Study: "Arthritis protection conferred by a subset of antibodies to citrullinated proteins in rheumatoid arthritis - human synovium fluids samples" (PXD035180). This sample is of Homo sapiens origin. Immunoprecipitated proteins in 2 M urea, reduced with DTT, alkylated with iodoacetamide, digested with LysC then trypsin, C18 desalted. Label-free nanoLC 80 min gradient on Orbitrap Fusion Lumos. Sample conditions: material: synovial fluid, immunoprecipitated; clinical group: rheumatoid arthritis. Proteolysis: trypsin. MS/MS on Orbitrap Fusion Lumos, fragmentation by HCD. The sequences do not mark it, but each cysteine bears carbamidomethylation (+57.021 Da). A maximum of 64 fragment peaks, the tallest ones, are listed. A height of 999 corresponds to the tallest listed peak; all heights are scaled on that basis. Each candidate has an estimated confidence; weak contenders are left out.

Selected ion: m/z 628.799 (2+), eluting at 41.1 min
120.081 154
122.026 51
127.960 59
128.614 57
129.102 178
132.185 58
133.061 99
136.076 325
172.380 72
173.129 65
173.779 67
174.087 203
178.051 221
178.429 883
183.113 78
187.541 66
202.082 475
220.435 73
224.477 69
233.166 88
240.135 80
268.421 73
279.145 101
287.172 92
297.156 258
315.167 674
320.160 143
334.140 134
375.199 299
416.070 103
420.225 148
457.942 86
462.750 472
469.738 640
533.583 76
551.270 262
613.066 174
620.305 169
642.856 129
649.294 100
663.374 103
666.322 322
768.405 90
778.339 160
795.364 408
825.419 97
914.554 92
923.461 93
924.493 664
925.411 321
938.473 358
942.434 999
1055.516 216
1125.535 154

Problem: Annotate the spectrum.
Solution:
mz,ion
133.061,y1 +N
375.199,y3 +KN
666.322,y5 +YQ
795.364,y6 +E
942.434,y7 +F
1055.516,y8 +L
202.082,b2 +NS
315.167,b3 +L
649.294,y5-NH3
778.339,y6-NH3
925.411,y7-NH3
297.156,b3-H2O
174.087,a2
287.172,a3
420.225,internal YQK
120.081,immonium F
136.076,immonium Y

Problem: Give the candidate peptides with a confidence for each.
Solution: NSLFEYQKNN (confidence 99%)

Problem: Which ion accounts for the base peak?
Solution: m/z 942.434 corresponds to y7, i.e. the last 7 residues (FEYQKNN), charge 1+.

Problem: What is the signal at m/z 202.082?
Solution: Identity of m/z 202.082: b2 - the first 2 residues (NS), charge 1+.